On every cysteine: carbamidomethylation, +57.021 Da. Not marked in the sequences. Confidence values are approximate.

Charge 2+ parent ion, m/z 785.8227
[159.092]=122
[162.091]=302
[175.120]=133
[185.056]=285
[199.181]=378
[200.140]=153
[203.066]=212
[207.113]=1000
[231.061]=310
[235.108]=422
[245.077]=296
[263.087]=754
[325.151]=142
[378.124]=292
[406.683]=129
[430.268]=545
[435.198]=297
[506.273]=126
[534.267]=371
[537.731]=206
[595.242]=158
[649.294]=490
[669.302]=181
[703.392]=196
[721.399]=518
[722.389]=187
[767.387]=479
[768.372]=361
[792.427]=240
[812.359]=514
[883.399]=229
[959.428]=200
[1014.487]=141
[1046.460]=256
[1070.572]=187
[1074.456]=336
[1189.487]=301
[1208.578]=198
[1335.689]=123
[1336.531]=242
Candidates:
* FSPAEHVDYFDDE: high, 99%
Monoisotopic mass: 1569.6260 Da
Mass error: +3.1 ppm
Matched intensity: 41%
Cleavages seen: 6 of 12
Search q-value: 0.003
Protein: Sepiapterin reductase (Spr, C0STP8)
Position in protein: 263-275
Protein's organism: Bombyx mori
Observed mass: 1569.631 Da
Stretches of unproven order: F1-S2, P3-H6, F10-D11, D12-E13
Fragment annotation: 207.113 = a2; 235.108 = b2; 245.077 = y2-H2O; 263.087 = y2; 435.198 = PAEH internal; 534.267 = PAEHV internal; 649.294 = PAEHVD internal; 669.302 = b6; 768.372 = b7; 883.399 = b8; 1046.460 = b9; 1336.531 = y11

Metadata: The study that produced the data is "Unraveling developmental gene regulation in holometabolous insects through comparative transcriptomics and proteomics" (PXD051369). Sample organism: Bombyx mori. The sample: material: whole animal; time: egg, freshly laid (white); stage: egg. The proteins underwent trypsin digestion. Mass spectrometer Orbitrap Exploris 480, fragmentation HCD.